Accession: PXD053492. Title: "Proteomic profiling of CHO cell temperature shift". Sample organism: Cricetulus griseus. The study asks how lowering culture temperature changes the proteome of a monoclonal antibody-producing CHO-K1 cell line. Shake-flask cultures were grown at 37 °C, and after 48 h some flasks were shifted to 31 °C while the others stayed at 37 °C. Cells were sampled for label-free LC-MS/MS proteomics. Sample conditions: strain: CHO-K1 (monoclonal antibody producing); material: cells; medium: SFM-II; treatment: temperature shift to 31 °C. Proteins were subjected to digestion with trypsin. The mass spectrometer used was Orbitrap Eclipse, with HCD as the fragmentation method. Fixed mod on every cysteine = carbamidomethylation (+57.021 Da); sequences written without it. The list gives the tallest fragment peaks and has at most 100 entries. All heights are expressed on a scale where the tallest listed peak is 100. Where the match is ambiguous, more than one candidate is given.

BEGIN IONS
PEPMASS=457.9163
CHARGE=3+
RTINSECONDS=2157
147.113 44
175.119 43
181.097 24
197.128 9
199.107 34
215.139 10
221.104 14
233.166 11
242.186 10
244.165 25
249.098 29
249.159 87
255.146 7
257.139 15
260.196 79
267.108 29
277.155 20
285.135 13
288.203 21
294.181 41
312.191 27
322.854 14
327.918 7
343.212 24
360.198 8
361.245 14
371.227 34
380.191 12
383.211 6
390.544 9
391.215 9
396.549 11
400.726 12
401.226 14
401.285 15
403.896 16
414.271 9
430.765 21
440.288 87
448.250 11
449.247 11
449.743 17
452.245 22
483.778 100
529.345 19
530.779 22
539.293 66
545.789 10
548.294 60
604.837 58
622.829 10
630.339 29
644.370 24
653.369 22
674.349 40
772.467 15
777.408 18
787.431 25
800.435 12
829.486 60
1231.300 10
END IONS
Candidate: YLEHGKDQLLR
Confidence in the match: confident, 99%
Other possibilities: nothing close
Calculated monoisotopic mass: 1370.7306 Da
Precursor mass error: -2.6 ppm
Share of listed intensity explained: 40%
Order not shown by the fragments: none
Matched peaks:
175.119	y1
249.159	a2
277.155	b2
288.203	y2
322.854	y8(3+)
380.191	LEH internal
401.285	y3
452.245	p-NH3(3+)
483.778	y8(2+)
529.345	y4
539.293	y9-H2O(2+)
548.294	y9(2+)
604.837	y10(2+)
644.370	y5
772.467	y6
829.486	y7